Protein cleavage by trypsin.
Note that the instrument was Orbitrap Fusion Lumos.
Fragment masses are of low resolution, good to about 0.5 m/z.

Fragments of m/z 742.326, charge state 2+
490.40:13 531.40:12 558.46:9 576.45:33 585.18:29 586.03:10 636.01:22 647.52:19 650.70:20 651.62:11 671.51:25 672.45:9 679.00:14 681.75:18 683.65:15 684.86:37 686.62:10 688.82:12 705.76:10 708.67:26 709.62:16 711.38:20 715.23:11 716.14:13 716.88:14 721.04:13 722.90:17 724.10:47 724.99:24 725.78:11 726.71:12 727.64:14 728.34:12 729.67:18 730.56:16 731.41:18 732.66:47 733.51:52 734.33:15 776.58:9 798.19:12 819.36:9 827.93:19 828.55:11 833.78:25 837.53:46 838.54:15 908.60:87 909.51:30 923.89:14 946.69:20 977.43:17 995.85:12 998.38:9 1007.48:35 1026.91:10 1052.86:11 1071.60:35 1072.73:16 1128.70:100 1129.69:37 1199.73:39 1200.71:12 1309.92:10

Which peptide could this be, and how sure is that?
AAAAAGYAEW(diox)DAER (prob. 0.90)

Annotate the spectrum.
y4 490.40
y6 837.53
y7 908.60
y8 1071.60
y9 1128.70
y10 1199.73
y11++ 636.01
y12++ 671.51
b7 576.45
b8 647.52
b9 776.58
b7-H2O 558.46
precursor-H2O++ 733.51
y6 isotope 838.54
y7 isotope 909.51
y8 isotope 1072.73
y9 isotope 1129.69
y10 isotope 1200.71

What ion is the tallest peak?
That's y9 at m/z 1128.70, in other words the last 9 residues (GYAEWDAER), charge 1+.

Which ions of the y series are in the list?
y4, y6, y7, y8, y9, y10, y11 and y12.

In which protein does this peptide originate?
etheroleic acid synthase (CYP74K3, D8S631), residues 141 to 154; it is shared, with other genes numbering 1.